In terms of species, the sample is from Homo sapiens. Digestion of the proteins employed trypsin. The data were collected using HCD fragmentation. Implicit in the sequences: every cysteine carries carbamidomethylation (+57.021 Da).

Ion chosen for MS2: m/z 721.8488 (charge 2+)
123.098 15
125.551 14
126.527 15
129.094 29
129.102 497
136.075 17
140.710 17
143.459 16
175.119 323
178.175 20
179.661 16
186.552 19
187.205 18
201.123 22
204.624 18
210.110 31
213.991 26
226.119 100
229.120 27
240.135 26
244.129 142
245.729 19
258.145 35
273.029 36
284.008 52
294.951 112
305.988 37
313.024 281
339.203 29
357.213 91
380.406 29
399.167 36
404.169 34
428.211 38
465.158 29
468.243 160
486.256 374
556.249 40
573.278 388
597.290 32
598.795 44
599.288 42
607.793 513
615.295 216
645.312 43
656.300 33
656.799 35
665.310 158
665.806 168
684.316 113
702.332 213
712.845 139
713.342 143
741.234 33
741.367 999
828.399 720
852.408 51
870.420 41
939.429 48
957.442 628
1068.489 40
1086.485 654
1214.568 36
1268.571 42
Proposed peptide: LDKEESPAPWDR (near certain, 99%)
Calculated monoisotopic mass: 1441.6838 Da; Error: -0.5 ppm; Backbone bonds with an ion: 8 of 11; Protein: Leukocyte immunoglobulin-like receptor subfamily B member 4 (LILRB4, Q8NHJ6); Species: Homo sapiens; Measured neutral mass: 1441.683 Da
Peak labels:
175.12 y1
201.12 a2
229.12 b2
240.14 KE-H2O internal
244.13 DK internal
258.15 KE internal
339.20 b3-H2O
357.21 b3
399.17 PWD internal
468.24 b4-H2O
486.26 b4
556.25 y4-NH3
573.28 y4
597.29 b5-H2O
607.79 y10++
615.30 b5
656.30 y11-H2O++
656.80 y11-NH3++
665.31 y11++
665.81 y11++ isotope
684.32 b6-H2O
702.33 b6
712.85 prec-H2O++
713.34 prec-NH3++
741.37 y6
828.40 y7
852.41 b8-H2O
870.42 b8
939.43 y8-H2O
957.44 y8
1086.49 y9
1268.57 b11